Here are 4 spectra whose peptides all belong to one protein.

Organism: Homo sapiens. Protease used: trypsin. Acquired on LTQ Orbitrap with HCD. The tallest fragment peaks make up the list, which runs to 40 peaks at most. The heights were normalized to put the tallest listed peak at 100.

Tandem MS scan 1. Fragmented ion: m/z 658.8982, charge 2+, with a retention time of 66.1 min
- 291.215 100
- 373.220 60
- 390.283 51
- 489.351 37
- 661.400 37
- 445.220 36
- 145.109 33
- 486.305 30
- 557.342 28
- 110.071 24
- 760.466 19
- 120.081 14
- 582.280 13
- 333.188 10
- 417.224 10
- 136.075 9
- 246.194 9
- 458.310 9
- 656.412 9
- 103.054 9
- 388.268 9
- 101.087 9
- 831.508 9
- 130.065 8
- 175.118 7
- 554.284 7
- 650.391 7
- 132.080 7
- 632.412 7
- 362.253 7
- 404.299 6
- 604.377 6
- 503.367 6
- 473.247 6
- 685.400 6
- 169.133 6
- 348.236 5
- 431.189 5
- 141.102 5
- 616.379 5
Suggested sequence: (itraq4)-IDLAVGDVVK(itraq4)
Match probability: 0.90
Competing matches: none in contention
Fragment ions:
intact tag	145.109
y1	291.215
b2	373.220
y2	390.283
a3	458.310
b3	486.305
y3	489.351
b4	557.342
y4	604.377
precursor-NH3++	650.391
b5	656.412
y5	661.400
y6	760.466
y7	831.508

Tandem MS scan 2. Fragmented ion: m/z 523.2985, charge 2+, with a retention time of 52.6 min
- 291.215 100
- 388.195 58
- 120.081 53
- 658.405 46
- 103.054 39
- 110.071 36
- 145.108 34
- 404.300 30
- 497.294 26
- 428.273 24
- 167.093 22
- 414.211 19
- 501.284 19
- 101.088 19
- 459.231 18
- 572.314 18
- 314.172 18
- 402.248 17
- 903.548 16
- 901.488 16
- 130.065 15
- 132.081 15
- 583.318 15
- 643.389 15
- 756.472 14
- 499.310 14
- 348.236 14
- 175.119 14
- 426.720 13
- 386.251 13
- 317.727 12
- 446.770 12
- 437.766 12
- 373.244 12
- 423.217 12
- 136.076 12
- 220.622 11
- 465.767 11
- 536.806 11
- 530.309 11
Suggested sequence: (itraq4)-AGDALWLR
Match probability: 0.99
Competing matches: none in contention
Fragment ions:
intact tag	145.108
y1	175.119
b3	388.195
b4	459.231
b5	572.314
y5	658.405

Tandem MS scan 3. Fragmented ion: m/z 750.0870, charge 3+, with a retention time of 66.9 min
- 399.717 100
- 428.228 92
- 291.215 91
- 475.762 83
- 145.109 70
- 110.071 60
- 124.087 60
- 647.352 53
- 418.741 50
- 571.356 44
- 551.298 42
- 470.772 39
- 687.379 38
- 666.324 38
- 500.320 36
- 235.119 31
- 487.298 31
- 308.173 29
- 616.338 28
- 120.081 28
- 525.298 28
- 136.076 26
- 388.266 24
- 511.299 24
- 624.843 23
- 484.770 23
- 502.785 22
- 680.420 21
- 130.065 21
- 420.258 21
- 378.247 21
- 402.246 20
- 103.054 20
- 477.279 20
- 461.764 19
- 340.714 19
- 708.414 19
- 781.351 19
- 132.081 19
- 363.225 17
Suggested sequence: (itraq4)-ILEAHQNVAQLSLAEAQLR
Match probability: 0.99
Competing matches: none in contention
Fragment ions:
Imm-H	110.071
intact tag	145.109
b6++	418.741
b7++	475.762
y4	487.298
b3	500.320
b8++	525.298
b4	571.356
y5	616.338
b10++	624.843
a5	680.420
y6	687.379
b5	708.414

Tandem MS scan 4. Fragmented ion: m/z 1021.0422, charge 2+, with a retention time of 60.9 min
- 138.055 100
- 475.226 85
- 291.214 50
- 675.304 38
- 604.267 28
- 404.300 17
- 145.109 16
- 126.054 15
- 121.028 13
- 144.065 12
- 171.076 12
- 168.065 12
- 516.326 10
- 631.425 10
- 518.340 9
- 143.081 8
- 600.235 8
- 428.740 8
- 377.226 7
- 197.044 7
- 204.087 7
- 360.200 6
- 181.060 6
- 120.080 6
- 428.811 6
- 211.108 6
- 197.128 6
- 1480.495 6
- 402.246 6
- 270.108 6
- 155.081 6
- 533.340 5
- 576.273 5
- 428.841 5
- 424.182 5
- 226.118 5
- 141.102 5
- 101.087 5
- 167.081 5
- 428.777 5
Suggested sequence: (itraq4)-SQDEAPGDPIQQLNLK(itraq4)
Match probability: 0.99
Competing matches: none in contention
Fragment ions:
intact tag	145.109
internal-PG	155.081
internal-APG	226.118
internal-PGD	270.108
y1	291.214
b2	360.200
y2	404.300
b3	475.226
y3	518.340
a4	576.273
b4	604.267
y4	631.425
b5	675.304

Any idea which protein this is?
Fermitin family homolog 3 (FERMT3, Q86UX7).

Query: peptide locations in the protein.
AGDALWLR (243-250), SQDEAPGDPIQQLNLK (390-405), ILEAHQNVAQLSLAEAQLR (524-542), IDLAVGDVVK (581-590).

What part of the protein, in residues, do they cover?
The covered part amounts to 53 of 667 residues (8%).